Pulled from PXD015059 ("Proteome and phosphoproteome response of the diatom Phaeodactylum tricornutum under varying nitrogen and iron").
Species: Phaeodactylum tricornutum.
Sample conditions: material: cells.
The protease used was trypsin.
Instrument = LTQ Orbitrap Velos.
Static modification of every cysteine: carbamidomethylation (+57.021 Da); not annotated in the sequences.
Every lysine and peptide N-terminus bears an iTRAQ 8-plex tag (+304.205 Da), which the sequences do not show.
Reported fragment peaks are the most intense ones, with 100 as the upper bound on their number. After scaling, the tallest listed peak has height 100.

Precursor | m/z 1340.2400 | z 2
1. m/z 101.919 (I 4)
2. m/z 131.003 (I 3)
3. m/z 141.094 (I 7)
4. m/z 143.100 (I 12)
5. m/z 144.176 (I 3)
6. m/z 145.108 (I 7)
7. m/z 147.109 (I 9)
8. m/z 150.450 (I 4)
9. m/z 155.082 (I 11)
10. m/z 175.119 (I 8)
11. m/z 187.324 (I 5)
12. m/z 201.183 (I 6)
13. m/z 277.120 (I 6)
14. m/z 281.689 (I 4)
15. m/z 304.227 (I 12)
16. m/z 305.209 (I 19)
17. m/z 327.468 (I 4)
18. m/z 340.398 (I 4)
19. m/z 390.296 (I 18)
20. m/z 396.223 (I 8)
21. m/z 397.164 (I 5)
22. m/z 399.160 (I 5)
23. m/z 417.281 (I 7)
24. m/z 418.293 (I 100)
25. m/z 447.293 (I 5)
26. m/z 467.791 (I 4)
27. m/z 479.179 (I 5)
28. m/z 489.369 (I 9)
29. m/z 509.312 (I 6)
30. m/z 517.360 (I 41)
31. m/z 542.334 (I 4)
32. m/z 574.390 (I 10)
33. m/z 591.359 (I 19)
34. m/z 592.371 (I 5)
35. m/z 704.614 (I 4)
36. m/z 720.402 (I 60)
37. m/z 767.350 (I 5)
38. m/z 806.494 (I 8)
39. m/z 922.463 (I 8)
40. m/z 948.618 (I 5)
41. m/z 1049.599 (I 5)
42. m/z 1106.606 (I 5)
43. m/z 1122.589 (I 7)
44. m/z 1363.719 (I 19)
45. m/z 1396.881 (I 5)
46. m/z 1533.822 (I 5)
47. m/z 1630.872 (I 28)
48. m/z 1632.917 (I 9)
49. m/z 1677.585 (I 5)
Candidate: LVGPYSQPGIGALSISDEFIVGR
Probability correct: 0.99
Modifications: only the fixed ones | Intensity explained: 66% | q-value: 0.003 | Protein: PPM-type phosphatase domain-containing protein (PTTT1_LOCUS54540, A0A8J9T827) | Protein positions: 7-29 | Protein's organism: Phaeodactylum tricornutum | Observed mass: 2678.465 Da | Order not fixed by the main ion series: P4-Q7, G9-I10, G11-L13, S14-I15, S16-D17, F19-G22
Fragment annotation:
418.293  b1
720.402  y6
517.360  b2
1630.872  y16
1363.719  y13
591.359  y5
390.296  a1
155.082  int. GP
574.390  b3
489.369  a2
175.119  y1
396.223  int. QPGI
922.463  y8
1122.589  y10
277.120  int. EF
1533.822  y15
1049.599  b7
479.179  int. SDEF